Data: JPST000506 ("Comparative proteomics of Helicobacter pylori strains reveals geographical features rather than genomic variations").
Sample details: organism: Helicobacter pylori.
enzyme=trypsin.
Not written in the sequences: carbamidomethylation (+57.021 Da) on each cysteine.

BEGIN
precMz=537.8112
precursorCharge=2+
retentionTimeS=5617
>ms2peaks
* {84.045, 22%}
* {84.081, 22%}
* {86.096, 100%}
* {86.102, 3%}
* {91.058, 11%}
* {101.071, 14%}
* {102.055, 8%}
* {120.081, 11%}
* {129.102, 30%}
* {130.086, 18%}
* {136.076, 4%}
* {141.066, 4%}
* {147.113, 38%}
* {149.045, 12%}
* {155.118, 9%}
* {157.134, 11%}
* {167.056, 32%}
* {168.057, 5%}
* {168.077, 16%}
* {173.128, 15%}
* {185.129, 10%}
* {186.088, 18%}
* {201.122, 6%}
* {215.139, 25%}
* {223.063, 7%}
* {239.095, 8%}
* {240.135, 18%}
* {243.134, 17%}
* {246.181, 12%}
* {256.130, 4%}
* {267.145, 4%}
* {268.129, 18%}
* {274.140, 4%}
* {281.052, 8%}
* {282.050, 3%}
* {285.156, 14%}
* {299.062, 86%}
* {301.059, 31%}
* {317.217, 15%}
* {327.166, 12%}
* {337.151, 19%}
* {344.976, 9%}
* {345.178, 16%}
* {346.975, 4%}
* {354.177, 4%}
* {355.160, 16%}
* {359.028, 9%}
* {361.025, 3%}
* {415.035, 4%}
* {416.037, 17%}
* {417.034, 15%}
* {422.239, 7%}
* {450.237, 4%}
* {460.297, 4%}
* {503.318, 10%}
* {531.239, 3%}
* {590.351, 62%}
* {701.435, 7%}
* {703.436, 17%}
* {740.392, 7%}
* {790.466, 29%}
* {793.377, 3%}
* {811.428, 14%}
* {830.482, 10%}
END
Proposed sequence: QGVSISSVAVK
P(correct): 99%
Next best: n/a
Modifications: none
Formula: C46H83N13O16
Theoretical neutral mass: 1073.6081 Da
Precursor mass error: -0.2 ppm
Explained intensity: 54%
Bonds covered: 8 of 10
Protein match: Glutamyl-tRNA reductase (hemA, P56125)
Organism: Helicobacter pylori
Precursor neutral mass: 1073.608 Da
Order taken from the database: Q1-G2, S7-V8
Annotated peaks: 84.045: Imm-Q-NH3; 84.081: Imm-K-NH3; 86.096: Imm-L/I; 101.071: a1; 129.102: y1-H2O; 130.086: y1-NH3; 147.113: y1; 168.077: b2-H2O; 173.128: int. SI-CO; 186.088: b2; 201.122: int. SI; 246.181: y2; 256.130: int. SSV-H2O; 267.145: b3-H2O; 268.129: b3-NH3; 274.140: int. SSV; 285.156: b3; 317.217: y3; 345.178: int. SSVA; 354.177: b4-H2O; 355.160: b4-NH3; 503.318: y5; 590.351: y6; 703.436: y7; 740.392: b8-H2O; 790.466: y8; 811.428: b9-H2O